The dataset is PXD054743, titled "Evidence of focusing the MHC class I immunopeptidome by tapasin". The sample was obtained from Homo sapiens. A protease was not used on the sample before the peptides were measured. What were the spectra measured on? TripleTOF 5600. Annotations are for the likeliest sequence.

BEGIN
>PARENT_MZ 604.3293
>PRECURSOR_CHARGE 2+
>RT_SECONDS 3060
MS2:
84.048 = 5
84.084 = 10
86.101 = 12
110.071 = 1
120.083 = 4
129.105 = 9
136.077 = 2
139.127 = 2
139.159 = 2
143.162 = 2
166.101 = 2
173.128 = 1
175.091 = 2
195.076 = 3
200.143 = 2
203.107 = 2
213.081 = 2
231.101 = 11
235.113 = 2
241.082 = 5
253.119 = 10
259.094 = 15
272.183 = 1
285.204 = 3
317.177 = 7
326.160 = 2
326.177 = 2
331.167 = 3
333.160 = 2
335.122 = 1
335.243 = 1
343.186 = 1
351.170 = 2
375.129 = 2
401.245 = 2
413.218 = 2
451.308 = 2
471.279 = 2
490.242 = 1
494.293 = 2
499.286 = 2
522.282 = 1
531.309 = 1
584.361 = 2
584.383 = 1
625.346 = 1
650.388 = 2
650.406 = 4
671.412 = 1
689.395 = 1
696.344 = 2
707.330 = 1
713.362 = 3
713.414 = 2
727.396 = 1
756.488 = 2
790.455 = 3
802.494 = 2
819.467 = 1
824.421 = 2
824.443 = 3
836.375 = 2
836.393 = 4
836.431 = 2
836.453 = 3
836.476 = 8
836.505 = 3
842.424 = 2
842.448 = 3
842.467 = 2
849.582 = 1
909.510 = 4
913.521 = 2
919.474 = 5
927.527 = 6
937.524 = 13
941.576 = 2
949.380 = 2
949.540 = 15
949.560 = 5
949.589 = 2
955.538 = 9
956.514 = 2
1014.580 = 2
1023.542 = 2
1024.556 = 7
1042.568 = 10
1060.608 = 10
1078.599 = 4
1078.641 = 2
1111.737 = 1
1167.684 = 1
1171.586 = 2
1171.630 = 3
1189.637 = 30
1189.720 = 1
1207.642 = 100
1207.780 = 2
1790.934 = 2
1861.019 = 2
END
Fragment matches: 253.119 y(2) +SF | 494.293 y(4) +KL | 650.406 y(5) +R | 836.476 y(6) +W | 949.560 y(7) +L | 1078.599 y(8) +E | 259.094 b(2) +EE | 842.448 b(6) | 955.538 b(7) +L | 1042.568 b(8) +S | 819.467 y(6)-NH3 | 1060.608 y(8)-H2O | 241.082 b(2)-H2O | 696.344 b(5)-H2O | 824.443 b(6)-H2O | 413.218 b(6)-NH3++ | 937.524 b(7)-H2O | 1024.556 b(8)-H2O | 231.101 a(2) | 1207.642 prec | 471.279 int. WRK | 120.083 F immonium
Potential peptides:
1) EELWRKLSF, probability 99%
Modifications: none
Precursor mass error: +3.6 ppm
Share of listed intensity explained: 50%
Bond coverage: 8 of 8
Protein match: Sterol regulatory element-binding protein cleavage-activating protein (SCAP, Q12770)
Location: 622-630
Observed mass: 1206.644 Da